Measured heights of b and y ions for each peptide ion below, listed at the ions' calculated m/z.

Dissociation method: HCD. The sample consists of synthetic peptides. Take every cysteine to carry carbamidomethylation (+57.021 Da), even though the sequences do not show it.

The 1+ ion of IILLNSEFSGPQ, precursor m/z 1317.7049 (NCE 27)
147.076 3.0 <y1>, 227.175 29.0 <b2>, 244.129 100.0 <y2>
301.151 52.0 <y3>, 340.259 71.0 <b3>, 388.183 48.0 <y4>
453.344 28.0 <b4>, 535.251 77.0 <y5>, 567.386 32.0 <b5>
654.419 20.0 <b6>, 664.294 19.0 <y6>, 751.326 29.0 <y7>
783.461 41.0 <b7>, 865.369 24.0 <y8>, 930.529 31.0 <b8>
978.453 17.0 <y9>, 1017.562 21.0 <b9>, 1074.583 23.0 <b10>
1091.537 16.0 <y10>, 1171.636 3.0 <b11>

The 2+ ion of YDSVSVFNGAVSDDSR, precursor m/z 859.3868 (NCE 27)
175.119 3.0 <y1>, 262.151 21.0 <y2>, 279.098 20.0 <b2>
366.130 25.0 <b3>, 377.178 8.0 <y3>, 465.198 5.0 <b4>
492.205 4.0 <y4>, 552.230 6.0 <b5>, 579.237 28.0 <y5>
627.291 1.0 <y12^2>, 651.298 3.0 <b6>, 678.305 17.0 <y6>
749.342 8.0 <y7>, 798.367 1.0 <b7>, 806.364 35.0 <y8>
920.407 46.0 <y9>, 1067.475 100.0 <y10>, 1166.544 29.0 <y11>
1253.576 67.0 <y12>, 1352.644 5.0 <y13>, 1439.676 4.0 <y14>
1554.703 1.0 <y15>

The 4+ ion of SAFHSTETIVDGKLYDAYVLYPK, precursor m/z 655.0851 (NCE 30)
147.113 26.3 <y1>, 159.076 7.4 <b2>, 244.166 100.0 <y2>
391.726 6.3 <y6^2>, 407.229 40.0 <y3>, 431.190 13.7 <b8^2>
443.204 10.5 <b4>, 520.313 42.1 <y4>, 530.236 8.4 <b5>
619.381 35.8 <y5>, 622.832 5.3 <y10^2>, 631.283 7.4 <b6>
715.390 25.3 <y12^2>, 743.880 7.4 <b14^2>, 760.326 27.4 <b7>
771.398 6.3 <y20^3>, 772.903 47.4 <y13^2>, 822.438 58.9 <y14^2>
825.412 10.5 <b15^2>, 853.482 13.7 <y7>, 861.374 54.7 <b8>
882.926 21.1 <b16^2>, 918.444 13.7 <b17^2>, 929.503 7.4 <y16^2>
968.509 20.0 <y8>, 974.458 17.9 <b9>, 999.976 6.3 <b18^2>
1049.510 6.3 <b19^2>, 1073.526 11.6 <b10>, 1131.572 24.2 <y9>
1188.553 6.3 <b11>, 1244.656 16.8 <y10>